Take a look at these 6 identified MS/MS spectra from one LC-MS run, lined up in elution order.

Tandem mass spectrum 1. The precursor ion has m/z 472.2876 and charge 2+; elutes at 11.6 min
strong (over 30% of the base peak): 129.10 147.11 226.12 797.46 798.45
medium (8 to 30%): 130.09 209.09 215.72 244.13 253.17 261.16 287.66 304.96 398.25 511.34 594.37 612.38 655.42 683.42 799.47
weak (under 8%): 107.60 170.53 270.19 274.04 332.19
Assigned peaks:
y1	147.11
y2	261.16
y3	332.19
b2	270.19
b3	398.25
b4	511.34
b5	612.38
b6	683.42
b7	797.46
y1-H2O	129.10
y1-NH3	130.09
y2-NH3	244.13
b2-NH3	253.17
b5-H2O	594.37
a6	655.42
Potential peptides:
1) IRQITANK (near certain)
Modified residues: none
Backbone bonds with an ion: 6 of 7
From protein: Dihydrolipoyllysine-residue acetyltransferase component of pyruvate dehydrogenase complex (dlaT, P9WIS7)
Measured neutral mass: 942.561 Da
Order not fixed by the main ion series: I1-R2

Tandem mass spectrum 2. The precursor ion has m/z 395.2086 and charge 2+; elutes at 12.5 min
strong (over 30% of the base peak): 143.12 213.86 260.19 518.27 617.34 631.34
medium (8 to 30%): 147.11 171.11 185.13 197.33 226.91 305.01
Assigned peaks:
y1	147.11
y2	260.19
y6	631.34
Potential peptides:
1) GTGNAELK (very likely)
Modified residues: none
Backbone bonds with an ion: 3 of 7
From protein: Transcription termination factor Rho (rho, P9WHF3)
Measured neutral mass: 788.403 Da
Order not fixed by the main ion series: G1-T2, G3-E6

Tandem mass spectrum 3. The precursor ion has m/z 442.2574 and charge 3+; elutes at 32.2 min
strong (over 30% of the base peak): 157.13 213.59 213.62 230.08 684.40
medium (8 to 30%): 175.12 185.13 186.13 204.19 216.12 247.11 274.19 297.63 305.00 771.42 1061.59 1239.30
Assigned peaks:
y1	175.12
y2	274.19
y6	684.40
b2	185.13
a2	157.13
internal DN	230.08
Potential peptides:
1) ALDNVKPALEVR (very likely)
Modified residues: none
Backbone bonds with an ion: 4 of 11
From protein: Small ribosomal subunit protein uS7 (rpsG, P9WH29)
Measured neutral mass: 1323.750 Da
Order not fixed by the main ion series: A1-L2, D3-K6, P7-E10

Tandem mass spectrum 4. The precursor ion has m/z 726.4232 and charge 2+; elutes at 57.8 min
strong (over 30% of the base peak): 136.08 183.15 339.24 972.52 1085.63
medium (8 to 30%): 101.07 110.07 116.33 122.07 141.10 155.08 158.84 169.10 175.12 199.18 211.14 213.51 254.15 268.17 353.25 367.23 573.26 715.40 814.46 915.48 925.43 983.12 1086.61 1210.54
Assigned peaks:
y1	175.12
y6	715.40
y7	814.46
y9	972.52
y10	1085.63
b3	254.15
b4	367.23
a4	339.24
internal GPI	268.17
immonium Q	101.07
Potential peptides:
1) VGPIIGTVAMQLPR (very likely)
Modified residues: none
Backbone bonds with an ion: 6 of 13
Measured neutral mass: 1450.832 Da
Order not fixed by the main ion series: V1-P3, G6-T7, A9-P13

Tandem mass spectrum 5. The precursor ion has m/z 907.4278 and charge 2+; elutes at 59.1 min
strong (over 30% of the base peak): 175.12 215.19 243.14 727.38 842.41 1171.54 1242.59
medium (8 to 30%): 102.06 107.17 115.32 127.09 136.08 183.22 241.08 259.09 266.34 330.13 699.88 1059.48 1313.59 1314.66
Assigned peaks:
y1	175.12
y5	727.38
y6	842.41
y10	1242.59
b2	243.14
a1	102.06
internal EEA	330.13
immonium Y	136.08
Potential peptides:
1) ELEEAALTDDYFIER (very likely)
Modified residues: none
Backbone bonds with an ion: 5 of 14
From protein: Citrate synthase 1 (gltA2, P9WPD5)
Measured neutral mass: 1812.841 Da
Order not fixed by the main ion series: E1-L2, E3-A5, A6-D9, Y11-E14

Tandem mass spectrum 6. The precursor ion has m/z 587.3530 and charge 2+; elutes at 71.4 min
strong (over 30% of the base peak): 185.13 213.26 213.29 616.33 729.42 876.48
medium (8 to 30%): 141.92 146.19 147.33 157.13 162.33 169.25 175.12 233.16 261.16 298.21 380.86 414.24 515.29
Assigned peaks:
y1	175.12
y4	414.24
y5	515.29
y6	616.33
y7	729.42
y8	876.48
b2	185.13
b3	298.21
a2	157.13
internal LF-CO	233.16
internal LF	261.16
Potential peptides:
1) LALFLTTPAAR (near certain)
Modified residues: none
Backbone bonds with an ion: 7 of 10
From protein: Putative oxidoreductase Rv1856c (Rv1856c, P9WGQ1)
Measured neutral mass: 1172.691 Da
Order not fixed by the main ion series: L1-A2, P8-A10

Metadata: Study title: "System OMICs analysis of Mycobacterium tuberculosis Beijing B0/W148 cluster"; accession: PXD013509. Sample origin: Mycobacterium tuberculosis. Experimental condition: material: cells; medium: Middlebrook 7H9 with OADC; extract: whole-cell lysate, in-gel trypsin digest. The sample was digested using trypsin. Run on Q Exactive.